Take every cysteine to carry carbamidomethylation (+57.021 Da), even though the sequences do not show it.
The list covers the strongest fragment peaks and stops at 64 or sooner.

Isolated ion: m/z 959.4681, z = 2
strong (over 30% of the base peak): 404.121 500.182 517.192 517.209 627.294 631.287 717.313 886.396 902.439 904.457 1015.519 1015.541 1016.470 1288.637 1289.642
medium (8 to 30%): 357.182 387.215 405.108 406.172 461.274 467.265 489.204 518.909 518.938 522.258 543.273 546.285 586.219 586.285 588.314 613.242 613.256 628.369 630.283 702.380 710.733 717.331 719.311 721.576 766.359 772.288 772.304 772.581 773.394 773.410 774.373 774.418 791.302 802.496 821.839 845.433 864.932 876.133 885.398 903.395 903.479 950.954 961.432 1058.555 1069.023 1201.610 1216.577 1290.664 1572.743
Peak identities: 702.380 (y6) | 773.410 (y7 +A) | 902.439 (y8 +E) | 1015.541 (y9 +L) | 1201.610 (y10 +W) | 1288.637 (y11 +S) | 404.121 (b3 +CNE) | 517.209 (b4 +L) | 630.283 (b5 +L) | 717.331 (b6 +S) | 903.395 (b7 +W) | 1016.470 (b8 +L) | 1216.577 (b10 +EA) | 500.182 (b4-17) | 613.256 (b5-17) | 885.398 (b7-18) | 950.954 (p-17(2+)) | 1289.642 (y11+i)
Top candidate: CNELLSWLEANQLAEK
Confidence in the match: very strong, 99%
Modifications: only the fixed ones
Elemental formula: C83H132N22O28S
Calculated monoisotopic mass: 1916.9302 Da
Share of listed intensity explained: 40%
Cleavages seen: 8 of 15
Order taken from the database: C1-E3, N11-K16

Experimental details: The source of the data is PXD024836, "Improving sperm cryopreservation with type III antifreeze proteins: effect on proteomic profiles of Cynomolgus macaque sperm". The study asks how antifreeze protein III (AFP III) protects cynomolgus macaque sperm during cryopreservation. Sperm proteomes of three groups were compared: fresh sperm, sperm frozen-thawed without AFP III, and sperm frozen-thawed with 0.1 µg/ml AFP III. The sample: organism: Macaca fascicularis; material: sperm. Digestion of the proteins employed trypsin. Instrument | timsTOF Pro.